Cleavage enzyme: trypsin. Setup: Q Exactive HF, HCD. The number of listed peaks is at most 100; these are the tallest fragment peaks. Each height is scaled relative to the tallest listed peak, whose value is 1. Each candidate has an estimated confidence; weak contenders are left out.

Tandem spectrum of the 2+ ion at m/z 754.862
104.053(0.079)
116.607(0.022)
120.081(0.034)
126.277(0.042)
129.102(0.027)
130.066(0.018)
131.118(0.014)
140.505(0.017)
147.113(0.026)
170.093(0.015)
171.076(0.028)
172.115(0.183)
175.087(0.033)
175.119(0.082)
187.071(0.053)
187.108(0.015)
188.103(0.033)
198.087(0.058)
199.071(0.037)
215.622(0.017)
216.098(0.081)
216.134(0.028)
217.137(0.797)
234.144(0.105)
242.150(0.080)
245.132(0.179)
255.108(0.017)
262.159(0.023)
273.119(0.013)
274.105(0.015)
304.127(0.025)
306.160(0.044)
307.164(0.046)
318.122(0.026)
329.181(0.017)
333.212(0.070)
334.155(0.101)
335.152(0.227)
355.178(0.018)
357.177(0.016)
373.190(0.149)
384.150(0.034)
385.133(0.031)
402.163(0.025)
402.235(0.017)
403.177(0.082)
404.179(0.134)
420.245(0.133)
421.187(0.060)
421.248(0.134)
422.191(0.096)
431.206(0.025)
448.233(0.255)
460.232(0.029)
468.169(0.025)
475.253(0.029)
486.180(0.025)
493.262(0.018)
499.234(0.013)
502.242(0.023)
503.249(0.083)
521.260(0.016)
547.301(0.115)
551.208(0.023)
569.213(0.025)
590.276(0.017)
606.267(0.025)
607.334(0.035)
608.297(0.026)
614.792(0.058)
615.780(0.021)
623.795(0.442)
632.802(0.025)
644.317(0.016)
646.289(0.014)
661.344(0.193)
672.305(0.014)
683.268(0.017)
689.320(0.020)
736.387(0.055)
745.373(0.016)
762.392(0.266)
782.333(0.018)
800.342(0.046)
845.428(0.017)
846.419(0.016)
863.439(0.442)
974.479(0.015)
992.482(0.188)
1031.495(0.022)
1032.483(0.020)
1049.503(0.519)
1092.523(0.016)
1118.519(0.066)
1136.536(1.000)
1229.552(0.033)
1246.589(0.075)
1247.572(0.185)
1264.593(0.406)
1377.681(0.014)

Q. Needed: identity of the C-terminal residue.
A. Residue: arginine (R).

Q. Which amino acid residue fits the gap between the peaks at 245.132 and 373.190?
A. A gap of 128.058 fits glutamine (Q), residue mass 128.059.

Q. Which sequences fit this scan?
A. MIQSGETTNVLC[Carbamidomethyl]R
Reliability: 99%

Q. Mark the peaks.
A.
175.12	y1
335.15	y2
448.23	y3
547.30	y4
661.34	y5
762.39	y6
863.44	y7
992.48	y8
1049.50	y9
1136.54	y10
1264.59	y11
632.80	y11^2+
1377.68	y12
245.13	b2
373.19	b3
646.29	b6
318.12	y2-NH3
431.21	y3-NH3
644.32	y5-NH3
845.43	y7-H2O
846.42	y7-NH3
974.48	y8-H2O
1031.50	y9-H2O
1032.48	y9-NH3
1118.52	y10-H2O
1246.59	y11-H2O
1247.57	y11-NH3
623.80	y11-H2O^2+
355.18	b3-H2O
499.23	b5-H2O
217.14	a2
187.07	internal GE
188.10	internal QS-CO
198.09	internal QS-H2O
216.10	internal QS
242.15	internal IQ
255.11	internal QSG-H2O
273.12	internal QSG
274.11	internal SGE
329.18	internal IQS
402.16	internal QSGE
104.05	M immonium

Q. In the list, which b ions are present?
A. b2, b3 and b6.

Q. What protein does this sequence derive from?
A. Uncharacterized protein (PBR_2839, D8DT86), residues 88 to 100.

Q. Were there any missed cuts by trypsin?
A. None.

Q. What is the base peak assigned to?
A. mz=1136.536; ion=y10; description=the last 10 residues (SGETTNVLCR), charge 1+